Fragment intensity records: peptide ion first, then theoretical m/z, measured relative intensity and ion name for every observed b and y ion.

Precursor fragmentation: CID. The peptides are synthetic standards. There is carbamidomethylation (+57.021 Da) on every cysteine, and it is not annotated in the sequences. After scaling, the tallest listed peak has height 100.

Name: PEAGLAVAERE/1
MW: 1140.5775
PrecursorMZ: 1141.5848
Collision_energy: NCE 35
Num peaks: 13
468.245 2 b5
504.241 2 y4
539.282 6 b6
603.310 2 y5
638.351 5 b7
674.347 2 y6
709.388 2 b8
787.431 3 y7
838.430 4 b9
844.452 4 y8
915.489 100 y9
994.532 22 b10
1044.532 2 y10

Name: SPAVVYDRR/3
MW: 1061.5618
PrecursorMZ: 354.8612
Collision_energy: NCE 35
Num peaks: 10
166.114 8 y2^2+
175.119 2 y1
185.092 8 b2
256.129 3 b3
305.159 2 y4^2+
331.220 5 y2
404.227 16 y6^2+
439.746 100 y7^2+
444.732 1 b8^2+
488.272 18 y8^2+

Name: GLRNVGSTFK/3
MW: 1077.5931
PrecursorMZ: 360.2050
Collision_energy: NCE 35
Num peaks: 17
147.113 2 y1
171.113 10 b2
221.132 2 b4^2+
241.634 7 y4^2+
270.666 100 b5^2+
294.181 5 y2
299.177 46 b6^2+
319.679 10 y6^2+
327.214 2 b3
342.693 34 b7^2+
395.229 15 y3
441.257 22 b4
454.751 34 y8^2+
482.261 59 y4
539.282 83 y5
540.325 44 b5
597.347 5 b6

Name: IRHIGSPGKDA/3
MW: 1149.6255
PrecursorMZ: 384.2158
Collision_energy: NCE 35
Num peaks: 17
205.082 11 y2
244.129 78 y5^2+
260.671 11 b4^2+
287.645 11 y6^2+
289.182 44 b5^2+
333.177 67 y3
372.698 56 y8^2+
390.198 11 y4
407.251 100 b3
409.735 11 b8^2+
473.783 33 b9^2+
487.251 89 y5
520.335 11 b4
531.296 11 b10^2+
574.283 22 y6
631.305 33 y7
664.389 22 b6

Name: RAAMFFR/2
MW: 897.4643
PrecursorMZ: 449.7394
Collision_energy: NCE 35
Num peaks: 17
175.119 51 y1
215.615 4 b4^2+
228.146 6 b2
289.149 2 b5^2+
299.183 4 b3
300.652 3 y4^2+
322.187 10 y2
336.170 13 y5^2+
362.684 5 b6^2+
371.689 32 y6^2+
430.223 35 b4
469.256 11 y3
577.292 84 b5
600.296 12 y4
671.333 39 y5
724.360 100 b6
742.370 77 y6

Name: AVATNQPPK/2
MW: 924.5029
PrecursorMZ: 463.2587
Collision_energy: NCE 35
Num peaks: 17
147.113 3 y1
171.113 30 b2
242.150 11 b3
244.166 7 y2
341.218 43 y3
342.687 9 y6^2+
343.198 7 b4
378.206 47 y7^2+
427.740 13 y8^2+
457.241 43 b5
469.277 3 y4
583.320 16 y5
585.299 21 b6
682.352 3 b7
684.367 24 y6
755.405 100 y7
779.405 4 b8

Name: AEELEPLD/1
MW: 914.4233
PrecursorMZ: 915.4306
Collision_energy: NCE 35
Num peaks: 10
330.130 6 b3
344.182 50 y3
443.214 6 b4
473.224 7 y4
572.256 87 b5
586.308 5 y5
669.309 14 b6
715.351 6 y6
782.393 100 b7
844.393 8 y7

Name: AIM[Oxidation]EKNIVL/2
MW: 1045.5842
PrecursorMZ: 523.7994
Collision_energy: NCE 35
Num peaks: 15
185.128 2 b2
231.170 7 y2
332.164 2 b3
352.176 1 b6^2+
408.718 21 b7^2+
431.739 9 y7^2+
458.297 100 y4
461.206 3 b4
586.392 1 y5
589.301 2 b5
703.344 2 b6
715.435 4 y6
816.428 34 b7
862.470 6 y7
915.497 17 b8

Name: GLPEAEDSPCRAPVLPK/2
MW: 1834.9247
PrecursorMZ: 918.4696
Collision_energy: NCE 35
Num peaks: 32
357.250 6 y3
468.245 3 b5
553.371 11 y5
562.816 6 y10^2+
597.288 3 b6
620.329 3 y11^2+
624.408 4 y6
642.288 2 b12^2+
684.851 3 y12^2+
690.814 3 b13^2+
712.315 16 b7
720.369 12 y13^2+
740.348 19 b14^2+
780.509 4 y7
796.891 13 b15^2+
799.347 4 b8
833.417 76 y15^2+
845.417 2 b16^2+
889.959 7 y16^2+
896.400 3 b9
940.540 2 y8
1037.592 22 y9
1124.625 59 y10
1212.531 11 b11
1239.651 8 y11
1283.568 26 b12
1368.694 4 y12
1380.621 1 b13
1439.731 2 y13
1479.690 25 b14
1568.774 1 y14
1592.774 100 b15

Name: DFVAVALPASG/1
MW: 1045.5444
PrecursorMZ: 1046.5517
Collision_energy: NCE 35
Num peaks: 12
331.161 1 y4
433.208 2 b4
444.245 3 y5
515.282 2 y6
532.277 4 b5
603.314 24 b6
614.351 1 y7
685.388 2 y8
716.398 100 b7
813.451 2 b8
884.488 8 b9
971.520 43 b10

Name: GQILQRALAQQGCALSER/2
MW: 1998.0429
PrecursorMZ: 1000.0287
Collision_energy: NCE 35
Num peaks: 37
299.171 3 b3
391.194 9 y3
412.255 6 b4
504.278 9 y4
540.314 9 b5
575.315 17 y5
604.349 6 b11^2+
616.806 9 y11^2+
652.325 6 y12^2+
696.415 34 b6
712.875 11 b13^2+
730.375 14 y13^2+
735.345 20 y6
767.452 14 b7
792.367 57 y7
794.405 14 y14^2+
804.936 9 b15^2+
848.452 9 b16^2+
850.947 26 y15^2+
880.536 54 b8
907.489 31 y16^2+
912.973 17 b17^2+
920.425 31 y8
951.573 57 b9
971.518 40 y17^2+
1048.484 37 y9
1079.632 54 b10
1119.521 77 y10
1207.691 40 b11
1232.605 46 y11
1264.712 14 b12
1303.642 86 y12
1424.743 17 b13
1495.780 23 b14
1608.864 20 b15
1695.896 14 b16
1824.938 100 b17

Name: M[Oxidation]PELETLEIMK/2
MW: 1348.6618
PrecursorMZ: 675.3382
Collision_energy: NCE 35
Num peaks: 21
245.095 20 b2
278.153 17 y2
374.138 37 b3
391.237 30 y3
487.222 37 b4
488.773 7 y8^2+
520.280 47 y4
553.294 7 y9^2+
601.820 33 y10^2+
616.265 23 b5
633.364 33 y5
717.312 10 b6
734.412 87 y6
830.396 10 b7
863.454 100 y7
959.439 23 b8
976.538 100 y8
1072.523 20 b9
1105.581 63 y9
1202.634 20 y10
1203.564 17 b10

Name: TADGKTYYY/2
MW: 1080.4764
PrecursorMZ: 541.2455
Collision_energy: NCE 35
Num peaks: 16
173.092 17 b2
182.081 21 y1
288.119 7 b3
345.140 18 b4
450.709 10 b8^2+
455.203 3 y7^2+
473.235 4 b5
490.722 2 y8^2+
508.208 1 y3
574.283 2 b6
609.255 2 y4
737.346 21 b7
794.372 16 y6
900.410 67 b8
909.399 100 y7
980.436 2 y8